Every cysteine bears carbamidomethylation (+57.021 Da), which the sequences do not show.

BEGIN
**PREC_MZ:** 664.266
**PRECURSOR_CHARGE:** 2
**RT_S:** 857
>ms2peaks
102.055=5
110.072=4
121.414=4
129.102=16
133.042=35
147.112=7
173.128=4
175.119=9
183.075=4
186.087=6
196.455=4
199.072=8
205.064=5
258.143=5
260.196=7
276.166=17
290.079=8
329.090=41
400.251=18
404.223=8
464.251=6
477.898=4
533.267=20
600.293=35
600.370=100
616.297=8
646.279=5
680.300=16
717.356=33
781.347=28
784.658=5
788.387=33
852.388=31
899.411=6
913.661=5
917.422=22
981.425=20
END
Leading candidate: EGCEATM[Oxidation]EQTR
Chance of being right: 0.99
Elemental formula: C49H82N16O23S2
Explained intensity: 50%
Bond coverage: 8 of 10
Protein: PTN (MEDL_67929, A0A8S3VQP2)
Species: Mytilus edulis
Explained peaks: 102.055 [a(1)] | 133.042 [imm(C(cam))] | 175.119 [y(1)] | 276.166 [y(2)] | 329.090 [b(3)-18] | 404.223 [y(3)] | 533.267 [y(4)] | 680.300 [y(5)] | 717.356 [y(6)-64] | 781.347 [y(6)] | 788.387 [y(7)-64] | 852.388 [y(7)] | 981.425 [y(8)]

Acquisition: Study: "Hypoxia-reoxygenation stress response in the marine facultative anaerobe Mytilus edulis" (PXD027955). Species: Mytilus edulis. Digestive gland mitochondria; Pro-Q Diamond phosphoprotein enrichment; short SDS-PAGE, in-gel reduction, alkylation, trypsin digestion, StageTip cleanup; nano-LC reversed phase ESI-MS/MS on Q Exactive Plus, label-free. Sample details: material: digestive gland mitochondria; extract: phosphoprotein enrichment; treatment: normoxic control. Proteins were proteolysed with trypsin.